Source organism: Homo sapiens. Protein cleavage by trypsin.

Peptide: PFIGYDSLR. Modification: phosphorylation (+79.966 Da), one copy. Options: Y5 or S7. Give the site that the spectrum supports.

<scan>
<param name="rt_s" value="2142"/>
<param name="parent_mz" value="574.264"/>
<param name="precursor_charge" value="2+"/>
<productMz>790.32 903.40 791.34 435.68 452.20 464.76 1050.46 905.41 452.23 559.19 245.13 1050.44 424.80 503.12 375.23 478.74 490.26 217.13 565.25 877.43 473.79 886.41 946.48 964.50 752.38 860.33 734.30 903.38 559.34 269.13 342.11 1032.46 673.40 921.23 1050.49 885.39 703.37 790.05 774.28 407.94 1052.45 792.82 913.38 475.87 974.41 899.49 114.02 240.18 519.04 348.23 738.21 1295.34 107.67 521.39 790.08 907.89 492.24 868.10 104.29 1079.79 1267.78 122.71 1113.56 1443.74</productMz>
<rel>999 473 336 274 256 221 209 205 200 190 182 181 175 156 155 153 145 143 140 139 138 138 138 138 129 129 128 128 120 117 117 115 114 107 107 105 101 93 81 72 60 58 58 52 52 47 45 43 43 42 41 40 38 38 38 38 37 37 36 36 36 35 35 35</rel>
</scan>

y(3) at 375.23 and y(4) at 490.26 can be explained by Y5 but not by S7. With the modification at Y5, the peptide reads PFIGY(+79.97)DSLR.

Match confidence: 99%
Assignments: 375.23 [y(3)], 490.26 [y(4)], 790.32 [y(6)], 903.40 [y(7)], 452.20 [y(7) 2+], 1050.46 [y(8)], 245.13 [b(2)], 860.33 [b(7)], 885.39 [y(7)-H2O], 1032.46 [y(8)-H2O], 217.13 [a(2)], 565.25 [parent-H2O 2+], 503.12 [int GY(+79.97)DS]